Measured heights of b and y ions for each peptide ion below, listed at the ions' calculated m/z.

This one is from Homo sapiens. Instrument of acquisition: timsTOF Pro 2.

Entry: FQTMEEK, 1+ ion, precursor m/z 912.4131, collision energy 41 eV
276.134 804 b2
377.182 548 b3
405.198 583 y3
508.222 796 b4
536.238 530 y4
637.265 742 b5
637.286 999 y5
766.308 893 b6

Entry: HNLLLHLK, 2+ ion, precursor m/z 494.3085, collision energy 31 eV
365.193 999 b3
397.256 558 y3
478.277 403 b4
510.340 211 y4
591.361 685 b5
728.420 718 b6
736.508 328 y6
850.551 277 y7

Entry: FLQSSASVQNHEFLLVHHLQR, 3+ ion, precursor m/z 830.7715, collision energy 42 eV
261.160 377 b2
303.178 136 y2
389.218 276 b3
395.228 679 y6++
416.262 315 y3
476.250 719 b4
553.320 368 y4
563.282 412 b5
581.846 587 y9++
634.320 245 b6
690.379 727 y5
714.897 513 y11++
771.918 324 y12++
789.448 364 y6
835.947 399 y13++
885.482 999 y14++
902.532 500 y7
928.998 592 y15++
964.516 701 y16++
1008.032 876 y17++
1015.616 311 y8
1051.548 530 y18++
1115.577 307 y19++
1162.684 416 y9
1328.623 381 b12

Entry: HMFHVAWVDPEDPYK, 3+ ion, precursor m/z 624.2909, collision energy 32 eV
269.107 165 b2
326.655 761 b5++
362.173 665 b6++
374.679 472 y6++
407.229 424 y3
416.175 451 b3
432.193 310 y7++
455.213 696 b7++
522.256 407 y4
553.234 847 b4
562.261 548 b9++
651.298 344 y5
652.302 999 b5
675.308 441 b11++
723.340 455 b6
728.349 41 y12++
732.822 799 b12++
748.351 996 y6
863.378 489 y7
909.419 220 b7
962.447 606 y8
1123.514 313 b9
1148.526 248 y9
1219.563 186 y10
1220.567 386 b10

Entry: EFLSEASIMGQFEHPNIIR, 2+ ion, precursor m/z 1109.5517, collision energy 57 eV
288.203 999 y2
477.234 403 b4
515.330 418 y4
612.383 428 y5
677.314 308 b6
749.442 353 y6
764.346 323 b7
877.430 497 b8
878.484 492 y7
1025.553 303 y8
1153.611 139 y9
1210.633 527 y10
1341.673 338 y11
1454.757 363 y12
1606.721 189 b14

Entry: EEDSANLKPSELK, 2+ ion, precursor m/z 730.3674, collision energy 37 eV
260.197 405 y2
374.119 231 b3
389.239 190 y3
476.271 260 y4
532.189 258 b5
573.324 999 y5
646.231 184 b6
701.419 487 y6
759.316 151 b7
814.503 135 y7
887.411 430 b8
928.546 127 y8
999.583 201 y9
1071.495 106 b10
1086.615 182 y10
1200.538 151 b11
1201.642 108 y11
1313.622 49 b12

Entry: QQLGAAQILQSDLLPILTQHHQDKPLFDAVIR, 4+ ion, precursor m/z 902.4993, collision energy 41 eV
427.230 149 b4
458.309 190 y4
498.267 414 b5
569.304 267 b6
587.335 225 y10++
651.364 170 y11++
697.363 300 b7
719.894 159 y12++
720.404 135 y6
810.447 126 b8
833.488 83 y7
852.452 199 y14++
902.976 91 y15++
923.531 166 b9
930.541 199 y8
959.518 135 y16++
1016.060 221 y17++
1051.589 50 b10
1058.636 161 y9
1064.587 999 y18++
1173.663 128 y10
1177.671 205 y20++
1235.184 130 y21++
1253.648 147 b12
1278.700 213 y22++
1301.721 145 y11
1342.730 147 y23++

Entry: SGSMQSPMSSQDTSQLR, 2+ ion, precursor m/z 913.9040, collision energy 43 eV
232.093 510 b3
288.203 520 y2
491.192 586 b5
503.294 428 y4
578.224 612 b6
604.341 311 y5
719.368 352 y6
806.317 581 b8
847.427 341 y7
893.349 214 b9
934.459 403 y8
1021.491 535 y9
1152.531 525 y10
1223.467 107 b12
1249.584 275 y11
1336.616 999 y12
1464.675 398 y13
1539.605 341 b15

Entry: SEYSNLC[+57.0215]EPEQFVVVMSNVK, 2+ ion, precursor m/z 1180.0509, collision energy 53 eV
246.181 664 y2
447.256 813 y4
578.297 692 y5
581.220 558 b5
677.365 999 y6
694.304 859 b6
776.433 590 y7
854.335 367 b7
875.502 293 y8
983.378 479 b8
1022.570 242 y9
1209.473 228 b10
1376.724 362 y12
1484.600 395 b12
1505.767 135 y13

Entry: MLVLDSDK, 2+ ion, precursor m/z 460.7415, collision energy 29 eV
349.172 597 y3
464.199 588 y4
577.283 544 y5
676.351 999 y6
789.435 177 y7

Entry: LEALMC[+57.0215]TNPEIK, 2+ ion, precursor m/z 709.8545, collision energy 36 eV
427.255 999 b4
486.292 549 y4
600.335 191 y5
701.383 682 y6
861.413 608 y7
992.454 533 y8
1105.538 158 y9
1176.575 616 y10